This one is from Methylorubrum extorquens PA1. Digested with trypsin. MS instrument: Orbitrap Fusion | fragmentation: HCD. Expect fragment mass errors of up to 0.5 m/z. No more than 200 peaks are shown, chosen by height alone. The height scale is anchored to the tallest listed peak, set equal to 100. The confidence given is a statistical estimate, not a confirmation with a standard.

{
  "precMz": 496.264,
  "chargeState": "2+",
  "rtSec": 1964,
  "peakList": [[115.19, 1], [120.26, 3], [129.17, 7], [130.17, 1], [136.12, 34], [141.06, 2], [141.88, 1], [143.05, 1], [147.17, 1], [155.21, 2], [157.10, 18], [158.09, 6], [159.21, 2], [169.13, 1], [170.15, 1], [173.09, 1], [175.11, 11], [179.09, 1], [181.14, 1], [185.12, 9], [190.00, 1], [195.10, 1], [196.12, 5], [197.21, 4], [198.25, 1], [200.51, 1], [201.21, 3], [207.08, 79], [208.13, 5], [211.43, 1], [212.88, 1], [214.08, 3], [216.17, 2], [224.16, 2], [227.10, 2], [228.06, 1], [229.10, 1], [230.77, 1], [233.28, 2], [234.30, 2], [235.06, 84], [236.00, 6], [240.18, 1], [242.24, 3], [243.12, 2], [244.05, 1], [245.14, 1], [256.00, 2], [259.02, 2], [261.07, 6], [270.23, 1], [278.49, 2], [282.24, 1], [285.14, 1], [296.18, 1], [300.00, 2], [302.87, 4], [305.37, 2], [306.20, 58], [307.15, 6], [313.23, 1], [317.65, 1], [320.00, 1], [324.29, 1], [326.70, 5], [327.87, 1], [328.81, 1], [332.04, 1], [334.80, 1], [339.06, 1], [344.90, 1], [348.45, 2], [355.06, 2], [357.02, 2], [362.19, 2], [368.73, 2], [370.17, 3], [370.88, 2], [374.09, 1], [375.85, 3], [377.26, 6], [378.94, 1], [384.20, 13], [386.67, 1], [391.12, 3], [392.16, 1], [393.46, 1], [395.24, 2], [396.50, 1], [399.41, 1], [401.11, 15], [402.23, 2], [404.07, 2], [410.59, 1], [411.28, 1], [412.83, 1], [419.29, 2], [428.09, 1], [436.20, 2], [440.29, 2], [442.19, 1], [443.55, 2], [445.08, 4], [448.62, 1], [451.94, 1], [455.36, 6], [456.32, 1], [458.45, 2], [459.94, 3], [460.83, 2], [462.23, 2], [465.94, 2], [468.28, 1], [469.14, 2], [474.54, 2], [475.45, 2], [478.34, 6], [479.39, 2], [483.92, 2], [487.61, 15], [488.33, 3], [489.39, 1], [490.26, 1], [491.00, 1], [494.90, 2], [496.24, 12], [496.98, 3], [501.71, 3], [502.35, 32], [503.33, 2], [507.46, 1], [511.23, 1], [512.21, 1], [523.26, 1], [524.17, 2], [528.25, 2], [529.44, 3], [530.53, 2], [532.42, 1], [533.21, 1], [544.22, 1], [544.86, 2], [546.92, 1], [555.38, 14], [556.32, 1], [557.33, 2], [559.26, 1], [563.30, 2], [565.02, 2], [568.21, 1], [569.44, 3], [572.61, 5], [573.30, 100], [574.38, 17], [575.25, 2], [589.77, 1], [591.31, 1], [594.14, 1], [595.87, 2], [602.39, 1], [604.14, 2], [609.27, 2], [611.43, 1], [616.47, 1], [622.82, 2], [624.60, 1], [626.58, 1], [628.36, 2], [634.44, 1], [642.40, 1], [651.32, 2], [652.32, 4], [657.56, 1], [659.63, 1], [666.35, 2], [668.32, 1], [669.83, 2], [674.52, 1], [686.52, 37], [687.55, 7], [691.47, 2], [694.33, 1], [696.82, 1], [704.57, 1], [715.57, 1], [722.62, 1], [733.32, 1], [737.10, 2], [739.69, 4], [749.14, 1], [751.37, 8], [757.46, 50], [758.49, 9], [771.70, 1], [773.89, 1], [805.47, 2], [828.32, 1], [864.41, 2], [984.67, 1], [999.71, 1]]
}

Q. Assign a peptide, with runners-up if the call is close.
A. AYAIATPER - very strong

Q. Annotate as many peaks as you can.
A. [(136.12, "Imm-Y"), (157.10, "y1-H2O"), (175.11, "y1"), (207.08, "a2"), (235.06, "b2"), (306.20, "b3"), (384.20, "y3-NH3"), (401.11, "y3"), (402.23, "y3 M+1"), (419.29, "b4"), (487.61, "precursor-H2O²⁺"), (502.35, "y4"), (503.33, "y4 M+1"), (555.38, "y5-H2O"), (556.32, "y5-H2O M+1"), (573.30, "y5"), (574.38, "y5 M+1"), (686.52, "y6"), (687.55, "y6 M+1"), (757.46, "y7"), (758.49, "y7 M+1")]

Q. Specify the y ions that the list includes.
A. y1, y3, y4, y5, y6 and y7.

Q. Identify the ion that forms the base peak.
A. That peak, m/z 573.30, is y5: the last 5 residues (ATPER), charge 1+.